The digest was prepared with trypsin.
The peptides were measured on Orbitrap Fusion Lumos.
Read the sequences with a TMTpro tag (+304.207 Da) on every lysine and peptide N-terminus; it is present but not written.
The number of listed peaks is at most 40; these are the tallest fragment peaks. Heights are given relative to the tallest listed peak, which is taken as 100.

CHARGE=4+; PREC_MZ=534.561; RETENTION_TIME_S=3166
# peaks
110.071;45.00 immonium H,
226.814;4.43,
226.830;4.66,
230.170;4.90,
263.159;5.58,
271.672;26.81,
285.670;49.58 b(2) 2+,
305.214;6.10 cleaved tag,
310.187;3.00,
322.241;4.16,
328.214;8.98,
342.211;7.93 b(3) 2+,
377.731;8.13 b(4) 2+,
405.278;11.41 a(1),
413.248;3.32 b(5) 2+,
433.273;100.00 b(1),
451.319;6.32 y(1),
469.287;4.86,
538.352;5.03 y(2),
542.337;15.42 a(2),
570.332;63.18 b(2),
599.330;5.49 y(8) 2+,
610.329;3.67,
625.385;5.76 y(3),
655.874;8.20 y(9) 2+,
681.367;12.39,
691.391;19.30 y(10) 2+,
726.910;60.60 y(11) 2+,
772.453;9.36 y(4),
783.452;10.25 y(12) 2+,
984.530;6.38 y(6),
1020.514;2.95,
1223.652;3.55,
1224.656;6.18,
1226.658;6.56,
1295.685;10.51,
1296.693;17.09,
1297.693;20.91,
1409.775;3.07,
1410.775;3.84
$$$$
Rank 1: QHIAALGRPDFSSK - 99%
Modifications: only the fixed ones
Theoretical neutral mass: 2134.2144 Da
Bond coverage: 11 of 13
Neutral mass: 2134.215 Da